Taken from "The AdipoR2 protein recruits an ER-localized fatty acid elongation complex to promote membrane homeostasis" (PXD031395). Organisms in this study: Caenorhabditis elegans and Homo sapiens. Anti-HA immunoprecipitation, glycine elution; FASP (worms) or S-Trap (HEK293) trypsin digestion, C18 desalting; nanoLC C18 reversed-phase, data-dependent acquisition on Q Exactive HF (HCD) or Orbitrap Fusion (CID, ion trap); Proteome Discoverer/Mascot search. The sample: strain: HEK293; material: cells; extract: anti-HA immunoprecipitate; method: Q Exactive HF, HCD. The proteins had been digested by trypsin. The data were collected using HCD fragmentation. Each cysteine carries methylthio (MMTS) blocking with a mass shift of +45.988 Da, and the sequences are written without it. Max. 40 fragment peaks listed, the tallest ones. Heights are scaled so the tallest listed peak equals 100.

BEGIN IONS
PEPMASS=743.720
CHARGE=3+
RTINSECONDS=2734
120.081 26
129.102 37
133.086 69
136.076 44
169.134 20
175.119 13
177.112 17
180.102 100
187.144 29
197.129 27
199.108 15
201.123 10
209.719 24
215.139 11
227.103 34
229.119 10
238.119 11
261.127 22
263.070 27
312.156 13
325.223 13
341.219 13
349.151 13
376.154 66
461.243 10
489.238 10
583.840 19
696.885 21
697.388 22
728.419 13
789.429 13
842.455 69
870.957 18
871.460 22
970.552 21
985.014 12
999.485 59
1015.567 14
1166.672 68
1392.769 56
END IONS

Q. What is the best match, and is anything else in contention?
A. IM[+15.9949]DLYGQPEPVKPFLFYR (0.99)

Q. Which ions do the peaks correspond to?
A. Imm-F 120.08, Imm-Y 136.08, y1 175.12, b2-CH4SO 197.13, PE-CO internal 199.11, DL-CO internal 201.12, PE internal 227.10, DL internal 229.12, b2 261.13, M[+15.9949]D internal 263.07, b3-CH4SO 312.16, PVK internal 325.22, YGQ internal 349.15, b3 376.15, a4 461.24, b4 489.24, y9++ 583.84, y11++ 696.89, y11++ isotope 697.39, y13++ 789.43, y6 842.46, y14++ 870.96, y14++ isotope 871.46, y7 970.55, y16++ 985.01, b9-CH4SO 999.49, y9 1166.67, y11 1392.77

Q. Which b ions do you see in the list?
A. b2, b3 and b4.